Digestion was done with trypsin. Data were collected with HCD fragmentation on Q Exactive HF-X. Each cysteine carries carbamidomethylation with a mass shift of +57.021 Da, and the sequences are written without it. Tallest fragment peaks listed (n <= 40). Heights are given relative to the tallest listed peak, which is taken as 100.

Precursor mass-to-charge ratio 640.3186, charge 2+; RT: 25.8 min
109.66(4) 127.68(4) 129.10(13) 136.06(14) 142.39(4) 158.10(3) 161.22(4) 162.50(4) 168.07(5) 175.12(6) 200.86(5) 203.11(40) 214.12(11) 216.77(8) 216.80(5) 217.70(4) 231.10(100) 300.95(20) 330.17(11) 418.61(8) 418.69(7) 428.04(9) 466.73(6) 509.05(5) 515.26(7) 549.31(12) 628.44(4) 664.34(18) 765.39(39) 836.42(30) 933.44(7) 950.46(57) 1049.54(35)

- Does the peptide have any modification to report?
  No, nothing to report.

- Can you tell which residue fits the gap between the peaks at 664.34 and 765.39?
  The match is threonine (T): gap 101.05, residue mass 101.05.

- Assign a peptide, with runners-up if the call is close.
  TEVNATDTTATR, 99%

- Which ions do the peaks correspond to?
  158.10 = y1-17, 175.12 = y1, 203.11 = a2, 214.12 = int VN, 231.10 = b2, 330.17 = b3, 466.73 = y9-18^2, 515.26 = b5, 549.31 = y5, 664.34 = y6, 765.39 = y7, 836.42 = y8, 933.44 = y9-17, 950.46 = y9, 1049.54 = y10

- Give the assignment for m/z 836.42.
  m/z 836.42: y8, the last 8 residues (ATDTTATR), charge 1+.

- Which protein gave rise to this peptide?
  Cell shape determination factor (BTBSAS_30149, A0A2X0QLB5, Brochothrix thermosphacta), residues 81 to 92 (not unique: other genes encoding it, 1).